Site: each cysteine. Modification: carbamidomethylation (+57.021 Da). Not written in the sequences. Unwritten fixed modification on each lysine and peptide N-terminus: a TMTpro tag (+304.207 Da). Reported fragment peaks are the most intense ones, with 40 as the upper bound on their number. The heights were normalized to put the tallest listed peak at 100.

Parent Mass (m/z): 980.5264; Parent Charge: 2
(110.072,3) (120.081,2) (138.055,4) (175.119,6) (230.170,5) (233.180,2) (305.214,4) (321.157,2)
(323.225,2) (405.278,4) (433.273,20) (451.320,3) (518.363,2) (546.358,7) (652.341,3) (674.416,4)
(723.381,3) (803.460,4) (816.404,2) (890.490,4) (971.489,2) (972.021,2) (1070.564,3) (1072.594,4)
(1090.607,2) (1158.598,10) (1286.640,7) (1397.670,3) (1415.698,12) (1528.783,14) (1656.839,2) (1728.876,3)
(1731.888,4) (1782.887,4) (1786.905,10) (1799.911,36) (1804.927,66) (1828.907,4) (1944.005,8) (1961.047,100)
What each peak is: y1 (175.119), y5 (652.341), y6 (723.381), y8 (971.489), y9 (1070.564), y11 (1286.640), b1 (433.273), b2 (546.358), b3 (674.416), b4 (803.460), b5 (890.490), b7 (1090.607), y2-NH3 (321.157), y12-NH3 (1397.670), b7-H2O (1072.594), a1 (405.278), a2 (518.363), p-NH3²⁺ (972.021), immonium F (120.081), cleaved tag (305.214)
First choice: QIQESVTFASQVYR (confidence 99%)
Modifications: only the fixed ones; Molecular formula: C81[13C]7H139N21[15N]2O27; Monoisotopic mass: 1959.0386 Da; Bond coverage: 10 of 13; Source protein: Ankyrin-2 isoform X1 (LOC103063352, A0A9F5IYP6); Species: Python bivittatus; Observed mass: 1959.038 Da; Order not shown by the fragments: S10-Y13

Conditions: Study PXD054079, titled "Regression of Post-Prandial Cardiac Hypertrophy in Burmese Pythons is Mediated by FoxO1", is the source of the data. Sample origin: Python bivittatus. The sample: material: heart ventricle tissue; mixed: pooled feeding timepoints (TMT multiplex). Protease used: trypsin. Instrument used: Q Exactive HF-X. Charge deconvolution was applied to those fragments whose charge was readable.